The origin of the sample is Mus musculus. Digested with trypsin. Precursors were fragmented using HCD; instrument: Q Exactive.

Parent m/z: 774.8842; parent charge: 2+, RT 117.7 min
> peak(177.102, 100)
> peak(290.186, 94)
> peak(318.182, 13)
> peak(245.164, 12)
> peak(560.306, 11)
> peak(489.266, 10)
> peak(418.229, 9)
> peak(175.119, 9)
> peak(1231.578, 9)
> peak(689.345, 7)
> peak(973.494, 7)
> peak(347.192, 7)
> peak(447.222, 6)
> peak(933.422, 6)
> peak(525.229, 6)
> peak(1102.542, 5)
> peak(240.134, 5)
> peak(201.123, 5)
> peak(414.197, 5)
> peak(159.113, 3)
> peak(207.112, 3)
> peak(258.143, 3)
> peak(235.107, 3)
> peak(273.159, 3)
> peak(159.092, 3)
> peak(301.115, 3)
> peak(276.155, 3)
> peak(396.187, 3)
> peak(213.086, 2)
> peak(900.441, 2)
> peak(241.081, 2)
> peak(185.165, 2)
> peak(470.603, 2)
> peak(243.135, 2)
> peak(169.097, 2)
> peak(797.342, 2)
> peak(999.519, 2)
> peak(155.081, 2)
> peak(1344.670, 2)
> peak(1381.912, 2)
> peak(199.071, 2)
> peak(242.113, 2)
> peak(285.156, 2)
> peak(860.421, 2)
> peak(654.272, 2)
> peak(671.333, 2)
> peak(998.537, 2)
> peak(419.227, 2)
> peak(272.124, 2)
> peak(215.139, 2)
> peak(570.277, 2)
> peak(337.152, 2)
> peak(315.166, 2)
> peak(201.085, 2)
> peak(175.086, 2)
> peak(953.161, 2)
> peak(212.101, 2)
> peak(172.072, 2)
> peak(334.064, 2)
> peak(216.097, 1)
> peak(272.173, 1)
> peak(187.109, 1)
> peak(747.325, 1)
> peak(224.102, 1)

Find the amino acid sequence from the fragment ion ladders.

The precursor, m/z 774.8842 with charge state 2+, has neutral mass 1547.754 Da.

y series, read from the C-terminus, starting from water plus a proton (19.018):
y2 276.155: +257.137 = possibly E + K, or R + T
y3 347.192: +71.037 = A
y4 418.229: +71.037 = A
y5 489.266: +71.037 = A
y6 560.306: +71.040 = A
y7 689.345: +129.039 = E
y(n) 973.494: +284.149 = possibly Q + R
y(n) 1102.542: +129.048 = E
y(n) 1231.578: +129.036 = E
y(n) 1344.670: +113.092 = L/I
Gap from the last y ion to MH+: 204.09 = F with the terminal +57.02

The b-ion series, read from the N-terminus, with a start of 1.007 (one proton):
b(n) 318.182: +317.175 = a stretch of undetermined residues
b(n) 447.222: +129.040 = E
b(n) 747.325: +300.103 = possibly H + Y, or N + W
b(n) 860.421: +113.096 = L/I

Across the two ladders, b 747.325 to the complement of y 973.494: 171.05 = possibly G + N

What the steps support is [Carbamidomethyl]-FLEE[171.05 Da]LEAAAA[257.137 Da]; they leave the rest open. Each L may be isoleucine.

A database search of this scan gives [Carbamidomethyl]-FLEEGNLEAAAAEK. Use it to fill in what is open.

171.05 Da is GN, whose residues add up to 171.064.
257.137 Da is EK, whose residues add up to 257.138.
Its calculated mass is 1547.747 Da, and the precursor gives 1547.754.

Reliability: 90%
Annotation:
- internal GN, 172.072
- a1, 177.102
- internal EA, 201.085
- internal LE-28, 215.139
- internal LE, 243.135
- y2-18, 258.143
- internal EAA, 272.124
- y2, 276.155
- internal GNL, 285.156
- a2, 290.186
- internal EGN, 301.115
- b2, 318.182
- y3, 347.192
- internal EGNL, 414.197
- y4, 418.229
- a3, 419.227
- b3, 447.222
- y5, 489.266
- y6, 560.306
- y7-18, 671.333
- y7, 689.345
- b6, 747.325
- b7, 860.421
- y10, 973.494
- y11, 1102.542
- y12, 1231.578
- y13, 1344.670